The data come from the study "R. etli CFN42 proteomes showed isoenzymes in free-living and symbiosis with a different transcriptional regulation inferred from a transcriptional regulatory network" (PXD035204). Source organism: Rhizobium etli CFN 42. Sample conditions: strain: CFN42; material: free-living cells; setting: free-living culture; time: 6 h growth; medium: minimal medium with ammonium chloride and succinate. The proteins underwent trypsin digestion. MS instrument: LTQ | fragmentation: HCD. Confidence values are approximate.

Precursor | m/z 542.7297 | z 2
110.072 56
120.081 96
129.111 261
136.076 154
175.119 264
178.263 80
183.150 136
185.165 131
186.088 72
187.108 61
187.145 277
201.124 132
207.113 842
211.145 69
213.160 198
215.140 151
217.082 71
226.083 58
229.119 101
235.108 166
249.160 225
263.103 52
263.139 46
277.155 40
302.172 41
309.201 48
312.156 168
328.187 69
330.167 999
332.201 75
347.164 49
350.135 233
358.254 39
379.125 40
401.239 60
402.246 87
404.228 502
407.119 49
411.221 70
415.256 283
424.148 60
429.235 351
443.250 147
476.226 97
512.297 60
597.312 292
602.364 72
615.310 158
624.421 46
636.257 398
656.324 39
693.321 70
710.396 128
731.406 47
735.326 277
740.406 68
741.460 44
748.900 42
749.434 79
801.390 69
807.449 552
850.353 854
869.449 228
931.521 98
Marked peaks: y1 = 175.119; y3 = 476.226; y4 = 636.257; y5 = 735.326; y6 = 850.353; b2 = 235.108; b3 = 350.135; a2 = 207.113; immonium F = 120.081
Proposed sequence: SFDVC(cam)WDR
P(correct): 0.99
Theoretical neutral mass: 1083.4444 Da
Backbone bonds with an ion: 5 of 7
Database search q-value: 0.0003
Protein: Hypothetical conserved protein (RHE_PF00427, Q2JYL9)
Organism: Rhizobium etli
Order not fixed by the main ion series: S1-F2, W6-D7